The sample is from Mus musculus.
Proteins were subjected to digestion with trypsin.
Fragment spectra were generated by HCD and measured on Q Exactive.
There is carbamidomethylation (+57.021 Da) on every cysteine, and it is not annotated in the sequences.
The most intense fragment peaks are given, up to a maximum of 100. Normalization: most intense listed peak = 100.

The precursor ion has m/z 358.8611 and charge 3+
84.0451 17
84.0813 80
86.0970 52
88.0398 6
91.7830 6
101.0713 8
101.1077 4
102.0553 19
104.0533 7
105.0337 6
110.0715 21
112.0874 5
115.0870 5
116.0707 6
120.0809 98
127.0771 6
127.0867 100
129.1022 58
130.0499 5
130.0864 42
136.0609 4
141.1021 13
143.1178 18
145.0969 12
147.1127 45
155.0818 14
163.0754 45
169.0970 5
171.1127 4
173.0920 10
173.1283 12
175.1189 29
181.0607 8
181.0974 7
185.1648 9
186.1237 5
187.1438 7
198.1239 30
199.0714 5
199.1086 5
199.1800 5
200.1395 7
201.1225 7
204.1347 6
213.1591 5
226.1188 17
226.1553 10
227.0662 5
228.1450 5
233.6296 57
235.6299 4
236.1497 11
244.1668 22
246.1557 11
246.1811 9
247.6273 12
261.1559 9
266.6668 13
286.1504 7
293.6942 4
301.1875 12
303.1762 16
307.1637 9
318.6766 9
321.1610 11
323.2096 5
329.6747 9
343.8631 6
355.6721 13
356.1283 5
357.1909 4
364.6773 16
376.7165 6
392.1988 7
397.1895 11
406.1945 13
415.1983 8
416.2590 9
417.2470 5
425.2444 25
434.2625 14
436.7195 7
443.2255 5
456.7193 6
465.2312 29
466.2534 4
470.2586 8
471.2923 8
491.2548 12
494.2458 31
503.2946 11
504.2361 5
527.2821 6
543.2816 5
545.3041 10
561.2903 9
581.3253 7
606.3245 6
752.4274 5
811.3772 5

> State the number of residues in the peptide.
The peptide is 9 residues long.

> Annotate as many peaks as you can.
ion	m/z
y1 +K	147.1127
y2 +V	246.1811
y4 +ST	434.2625
y5 +F	581.3253
b2 +AR	228.1450
b3 +E	357.1909
b4 +H	494.2458
b4^2	247.6273
b5^2 +F	321.1610
b6^2 +S	364.6773
b7^2 +T	415.1983
y1-H2O	129.1022
y1-NH3	130.0864
b6-H2O^2	355.6721
b7-H2O	811.3772
b7-H2O^2	406.1945
a4	466.2534
imm E-H2O	84.0451
imm K-NH3	84.0813
imm K	101.1077
imm E	102.0553
imm H	110.0715
imm R-NH3	112.0874
imm F	120.0809

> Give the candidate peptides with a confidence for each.
AREHFSTVK (high)

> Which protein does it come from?
Translin (Tsn, Q62348), residues 61 to 69.